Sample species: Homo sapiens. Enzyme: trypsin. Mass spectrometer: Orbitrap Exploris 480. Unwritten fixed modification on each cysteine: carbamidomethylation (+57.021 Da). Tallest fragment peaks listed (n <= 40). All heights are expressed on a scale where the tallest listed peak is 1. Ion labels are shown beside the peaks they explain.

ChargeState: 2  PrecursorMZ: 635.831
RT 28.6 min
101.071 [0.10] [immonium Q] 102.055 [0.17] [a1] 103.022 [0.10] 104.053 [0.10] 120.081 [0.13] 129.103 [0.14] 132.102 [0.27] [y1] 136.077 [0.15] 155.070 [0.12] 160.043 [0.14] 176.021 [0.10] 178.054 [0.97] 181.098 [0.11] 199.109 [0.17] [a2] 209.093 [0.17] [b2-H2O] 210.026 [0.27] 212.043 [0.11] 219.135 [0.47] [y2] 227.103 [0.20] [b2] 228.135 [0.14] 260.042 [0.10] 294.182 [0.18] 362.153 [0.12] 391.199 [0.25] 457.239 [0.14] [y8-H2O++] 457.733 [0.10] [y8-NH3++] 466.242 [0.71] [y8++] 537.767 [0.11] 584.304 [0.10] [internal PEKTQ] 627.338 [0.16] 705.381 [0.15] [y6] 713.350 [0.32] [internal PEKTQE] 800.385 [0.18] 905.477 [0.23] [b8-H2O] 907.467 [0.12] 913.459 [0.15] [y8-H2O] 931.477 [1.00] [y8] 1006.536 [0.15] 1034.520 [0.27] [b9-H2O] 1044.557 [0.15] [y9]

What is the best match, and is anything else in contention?
EPLPEKTQESL (near certain, 99%)

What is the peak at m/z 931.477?
The ion observed at m/z 931.477 is y8. It represents the last 8 residues (PEKTQESL), charge 1+.

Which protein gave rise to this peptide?
Tumor protein D52 (TPD52, P55327), residues 214 to 224.